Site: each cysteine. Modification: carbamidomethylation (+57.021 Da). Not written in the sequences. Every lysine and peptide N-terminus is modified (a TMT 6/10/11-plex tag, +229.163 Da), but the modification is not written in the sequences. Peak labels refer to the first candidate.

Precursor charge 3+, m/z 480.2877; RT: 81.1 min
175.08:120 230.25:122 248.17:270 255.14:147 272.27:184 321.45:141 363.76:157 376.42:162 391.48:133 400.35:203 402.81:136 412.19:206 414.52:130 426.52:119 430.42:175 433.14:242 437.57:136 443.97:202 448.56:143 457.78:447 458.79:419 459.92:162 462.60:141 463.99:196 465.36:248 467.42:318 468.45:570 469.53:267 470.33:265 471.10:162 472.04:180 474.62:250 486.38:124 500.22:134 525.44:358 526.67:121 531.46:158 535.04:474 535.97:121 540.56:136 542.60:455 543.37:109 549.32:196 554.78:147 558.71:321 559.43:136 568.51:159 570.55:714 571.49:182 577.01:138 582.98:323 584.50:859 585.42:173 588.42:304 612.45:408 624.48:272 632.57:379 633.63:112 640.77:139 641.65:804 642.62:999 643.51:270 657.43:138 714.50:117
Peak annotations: [(272.27, "y_2 +PR"), (468.45, "y_4 +PV"), (525.44, "y_5 +G"), (612.45, "y_6 +S"), (641.65, "b_4"), (321.45, "b_4 2+"), (414.52, "b_5 2+ +W"), (457.78, "b_6 2+ +S"), (486.38, "b_7 2+ +G"), (535.04, "b_8 2+ +P"), (467.42, "b_2-H2O"), (584.50, "b_3 or b_9 2+")]
Suggested sequence: RVVGWSGPVPR
Assignment confidence: confident
Modifications: only the fixed ones; Precursor error: +0.4 ppm; Explained intensity: 30%; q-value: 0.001

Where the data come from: The analysed material came from Homo sapiens. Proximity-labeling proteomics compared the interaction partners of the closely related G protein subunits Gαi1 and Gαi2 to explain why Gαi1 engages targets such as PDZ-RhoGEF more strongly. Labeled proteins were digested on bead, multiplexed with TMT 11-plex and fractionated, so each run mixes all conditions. The enzyme used for digestion was trypsin. Recorded with CID fragmentation (instrument: Orbitrap Fusion). Expect fragment mass errors of up to 0.5 m/z.